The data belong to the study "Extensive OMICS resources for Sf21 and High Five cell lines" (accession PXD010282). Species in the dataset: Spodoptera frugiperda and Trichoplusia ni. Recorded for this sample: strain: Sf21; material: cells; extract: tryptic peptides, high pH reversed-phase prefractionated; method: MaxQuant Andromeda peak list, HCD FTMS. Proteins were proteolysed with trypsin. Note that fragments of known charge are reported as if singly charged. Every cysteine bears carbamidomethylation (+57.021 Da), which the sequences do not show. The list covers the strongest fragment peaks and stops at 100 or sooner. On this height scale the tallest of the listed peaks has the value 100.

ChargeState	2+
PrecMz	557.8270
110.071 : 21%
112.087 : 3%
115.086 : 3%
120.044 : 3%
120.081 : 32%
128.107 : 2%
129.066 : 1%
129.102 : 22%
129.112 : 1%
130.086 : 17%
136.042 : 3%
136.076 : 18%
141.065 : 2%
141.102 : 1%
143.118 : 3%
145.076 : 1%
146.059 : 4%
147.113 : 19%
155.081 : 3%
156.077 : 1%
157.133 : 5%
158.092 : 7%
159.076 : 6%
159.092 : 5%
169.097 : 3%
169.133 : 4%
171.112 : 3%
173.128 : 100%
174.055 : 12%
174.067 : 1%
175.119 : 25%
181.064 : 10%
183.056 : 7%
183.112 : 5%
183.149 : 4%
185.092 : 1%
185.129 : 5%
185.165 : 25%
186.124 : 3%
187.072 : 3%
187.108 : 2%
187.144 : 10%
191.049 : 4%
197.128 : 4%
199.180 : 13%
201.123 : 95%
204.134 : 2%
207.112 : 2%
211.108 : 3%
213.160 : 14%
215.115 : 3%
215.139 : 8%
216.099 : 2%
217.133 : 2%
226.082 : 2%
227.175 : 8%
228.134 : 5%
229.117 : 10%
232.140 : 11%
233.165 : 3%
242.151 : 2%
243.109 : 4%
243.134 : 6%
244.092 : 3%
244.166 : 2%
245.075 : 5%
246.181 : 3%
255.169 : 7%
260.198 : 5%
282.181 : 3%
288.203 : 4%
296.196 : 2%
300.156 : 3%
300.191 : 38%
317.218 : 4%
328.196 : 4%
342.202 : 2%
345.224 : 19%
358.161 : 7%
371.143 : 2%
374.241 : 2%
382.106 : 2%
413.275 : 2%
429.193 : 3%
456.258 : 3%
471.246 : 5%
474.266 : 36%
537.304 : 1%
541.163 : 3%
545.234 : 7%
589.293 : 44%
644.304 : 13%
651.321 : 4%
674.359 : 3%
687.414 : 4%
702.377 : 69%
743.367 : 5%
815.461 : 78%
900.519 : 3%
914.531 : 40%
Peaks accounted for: 175.12 [y1] | 232.14 [y2] | 345.22 [y3] | 474.27 [y4] | 589.29 [y5] | 702.38 [y6] | 815.46 [y7] | 914.53 [y8] | 201.12 [b2] | 300.19 [b3] | 413.28 [b4] | 158.09 [y1-NH3] | 215.12 [y2-NH3] | 328.20 [y3-NH3] | 456.26 [y4-H2O] | 183.11 [b2-H2O] | 282.18 [b3-H2O] | 173.13 [a2] | 143.12 [int(LG-CO)] | 171.11 [int(LG)] | 185.17 [int(LV-CO)] | 199.18 [int(LI-CO)] | 213.16 [int(LV)] | 215.14 [int(EL-CO)] | 227.18 [int(LI)] | 229.12 [int(ID)] | 243.13 [int(EL)] | 245.08 [int(DE)] | 300.16 [int(ELG)] | 342.20 [int(LID)] | 358.16 [int(IDE)] | 471.25 [int(LIDE)] | 112.09 [imm. R-NH3] | 129.11 [imm. R]
Peptide candidates:
1. SLVLIDELGR 0.50
2. SLVLLDELGR 0.50
Neutral mass: 1113.639 Da